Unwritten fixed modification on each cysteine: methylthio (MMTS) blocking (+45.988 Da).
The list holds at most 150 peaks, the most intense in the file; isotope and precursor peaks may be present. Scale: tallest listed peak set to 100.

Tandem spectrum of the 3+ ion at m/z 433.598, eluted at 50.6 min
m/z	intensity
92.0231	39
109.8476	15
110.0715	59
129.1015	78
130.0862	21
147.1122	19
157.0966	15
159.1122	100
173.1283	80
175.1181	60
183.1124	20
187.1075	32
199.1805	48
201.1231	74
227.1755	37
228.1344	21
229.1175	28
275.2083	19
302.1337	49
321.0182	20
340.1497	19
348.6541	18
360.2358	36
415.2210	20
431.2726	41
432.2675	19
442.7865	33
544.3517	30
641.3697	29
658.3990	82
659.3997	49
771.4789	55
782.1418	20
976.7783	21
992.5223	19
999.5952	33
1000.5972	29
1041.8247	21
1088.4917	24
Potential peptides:
  LSVDLLNLAGKR (prob. 0.99)
Modifications: none | Chemical formula: C57H103N17O17 | Monoisotopic mass: 1297.7718 Da | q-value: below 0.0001 | Protein: Phosphoglycerate kinase (LOC103510946, A0A1S3D5F9) | Protein positions: 6-17 | Order not shown by the fragments: L1-S2, G10-K11
Ion assignments: int SV-28 159.11 | a2 173.13 | y1 175.12 | b2-18 183.11 | int SV 187.11 | int LL-28 199.18 | b2 201.12 | int LL 227.18 | int LN 228.13 | int DL 229.12 | int SVD 302.13 | y3 360.24 | b4 415.22 | y4 431.27 | y8^2+ 442.79 | y5 544.35 | y6-17 641.37 | y6 658.40 | y6 M+1 659.40 | y7 771.48 | y9 999.60 | y9 M+1 1000.60

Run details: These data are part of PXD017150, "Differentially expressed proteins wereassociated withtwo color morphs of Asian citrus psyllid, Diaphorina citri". Species sampled: Diaphorina citri. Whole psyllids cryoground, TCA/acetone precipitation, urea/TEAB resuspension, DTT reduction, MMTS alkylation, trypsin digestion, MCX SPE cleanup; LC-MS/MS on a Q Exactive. Proteins were proteolysed with trypsin. The mass spectrometer used for acquisition was Q Exactive.